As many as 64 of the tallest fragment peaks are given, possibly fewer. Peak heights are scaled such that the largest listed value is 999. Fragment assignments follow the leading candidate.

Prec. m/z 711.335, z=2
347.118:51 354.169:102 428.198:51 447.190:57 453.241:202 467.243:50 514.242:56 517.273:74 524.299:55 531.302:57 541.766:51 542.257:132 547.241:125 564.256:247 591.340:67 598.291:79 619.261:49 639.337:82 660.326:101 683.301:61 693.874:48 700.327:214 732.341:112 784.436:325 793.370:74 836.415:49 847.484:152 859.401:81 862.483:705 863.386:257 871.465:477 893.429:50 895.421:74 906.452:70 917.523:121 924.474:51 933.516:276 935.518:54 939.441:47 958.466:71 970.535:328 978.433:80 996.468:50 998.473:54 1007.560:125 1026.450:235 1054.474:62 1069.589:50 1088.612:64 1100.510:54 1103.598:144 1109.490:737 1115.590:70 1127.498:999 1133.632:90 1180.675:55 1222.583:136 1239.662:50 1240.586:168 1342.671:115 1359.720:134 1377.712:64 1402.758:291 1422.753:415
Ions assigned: 564.26 b9(2+); 683.30 b6-NH3; 700.33 b6; 859.40 y6; 863.39 b7; 958.47 y7; 1026.45 b8; 1109.49 b9-H2O; 1127.50 b9; 1222.58 b10-H2O; 1240.59 b10
Proposed peptide: MGQFVHYYTLY (confident)
PTMs: none
Formula: C69H92N14O17S
Calculated mass: 1420.6486 Da
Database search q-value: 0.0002
Protein match: Proteasome subunit alpha type-3 (AM587_10014140, W2GAZ9)
Organism: Phytophthora nicotianae
Termini: one end was not made by the enzyme

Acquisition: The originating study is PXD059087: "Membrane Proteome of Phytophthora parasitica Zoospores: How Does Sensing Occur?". The biological material was derived from Phytophthora nicotianae. Sample conditions: material: zoospore flagella membrane fraction; time: zoospore stage; medium: V8 liquid medium, then 2% water agar for 7 days, zoospores released in water; extract: membrane-enriched (Mem-PER), SDS-PAGE gel band in-gel tryptic digest. Peptides were generated by digestion with trypsin. Acquisition instrument: timsTOF Pro.